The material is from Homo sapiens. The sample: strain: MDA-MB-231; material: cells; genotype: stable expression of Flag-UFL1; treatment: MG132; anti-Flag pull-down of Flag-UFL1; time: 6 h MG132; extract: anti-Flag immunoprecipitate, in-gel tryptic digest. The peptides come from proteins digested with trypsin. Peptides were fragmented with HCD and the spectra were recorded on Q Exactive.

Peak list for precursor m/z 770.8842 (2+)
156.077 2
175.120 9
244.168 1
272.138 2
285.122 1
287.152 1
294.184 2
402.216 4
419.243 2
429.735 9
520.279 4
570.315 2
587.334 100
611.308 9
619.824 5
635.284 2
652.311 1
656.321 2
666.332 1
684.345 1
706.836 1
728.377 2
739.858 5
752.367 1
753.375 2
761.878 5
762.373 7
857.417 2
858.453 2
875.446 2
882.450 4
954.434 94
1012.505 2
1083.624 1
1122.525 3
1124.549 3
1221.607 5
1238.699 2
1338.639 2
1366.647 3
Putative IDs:
1) SSQPPADRDPAPFR | fairly confident
Modified residues: none
Formula: C66H101N21O22
Precursor mass error: +7.0 ppm
Matched intensity: 86%
Bonds covered: 5 of 13
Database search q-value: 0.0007
Source protein: Cleavage and polyadenylation specificity factor subunit 1 (CPSF1, Q10570)
Position in protein: 765-778
Neutral mass: 1539.754 Da
Stretches of unproven order: S1-Q3, P4-D7, R8-D9, P10-A11, P12-F13
Explained peaks: 175.120 y1 +R, 419.243 y3 +PF, 587.334 y5 +PA, 429.735 y7^2 +RD, 619.824 y11^2, 954.434 b9, 1122.525 b11 +PA, 1366.647 b13 +PF, 402.216 y3-NH3, 684.345 y6-H2O, 1124.549 y10-NH3, 1221.607 y11-NH3, 611.308 y11-NH3^2, 285.122 b3-H2O, 761.878 prec-H2O^2, 762.373 prec-NH3^2, 272.138 internal DR, 652.311 internal PPADRD